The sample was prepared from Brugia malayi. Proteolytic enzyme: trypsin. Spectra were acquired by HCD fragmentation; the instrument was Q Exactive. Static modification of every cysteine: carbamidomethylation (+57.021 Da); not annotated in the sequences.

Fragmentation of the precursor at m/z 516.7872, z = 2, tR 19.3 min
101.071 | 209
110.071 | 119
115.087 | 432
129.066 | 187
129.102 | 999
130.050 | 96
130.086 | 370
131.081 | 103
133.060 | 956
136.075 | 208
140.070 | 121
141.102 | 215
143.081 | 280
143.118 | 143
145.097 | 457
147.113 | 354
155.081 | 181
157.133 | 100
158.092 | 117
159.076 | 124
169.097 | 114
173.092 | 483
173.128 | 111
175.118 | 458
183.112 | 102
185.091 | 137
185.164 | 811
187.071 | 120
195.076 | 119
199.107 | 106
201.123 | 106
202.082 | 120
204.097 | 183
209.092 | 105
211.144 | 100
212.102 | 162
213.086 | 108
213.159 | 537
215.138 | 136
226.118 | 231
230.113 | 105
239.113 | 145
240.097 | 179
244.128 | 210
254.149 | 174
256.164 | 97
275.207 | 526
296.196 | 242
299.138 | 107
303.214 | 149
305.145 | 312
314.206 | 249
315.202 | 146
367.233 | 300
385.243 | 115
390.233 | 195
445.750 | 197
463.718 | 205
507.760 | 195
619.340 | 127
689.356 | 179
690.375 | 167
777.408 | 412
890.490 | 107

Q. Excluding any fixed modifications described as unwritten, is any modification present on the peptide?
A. Nope.

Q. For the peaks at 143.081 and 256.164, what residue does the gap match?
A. The gap amounts to 113.083; the matching residue is leucine or isoleucine (L/I) at residue mass 113.084.

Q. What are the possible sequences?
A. AALSATQDKK (99%)

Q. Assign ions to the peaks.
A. 101.071 Q immonium; 115.087 a2; 129.102 y1-H2O; 130.086 y1-NH3; 143.081 b2; 147.113 y1; 256.164 b3; 275.207 y2; 390.233 y3; 445.750 y8 2+; 619.340 y5; 690.375 y6; 777.408 y7; 890.490 y8

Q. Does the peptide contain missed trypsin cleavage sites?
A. 1: after K9.

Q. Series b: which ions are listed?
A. b2 and b3.

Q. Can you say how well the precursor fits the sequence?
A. That is an error of -1.2 ppm, since the calculated m/z is 516.7878.

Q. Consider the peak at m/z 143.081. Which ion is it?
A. The m/z 143.081 peak is b2, meaning the first 2 residues (AA), charge 1+.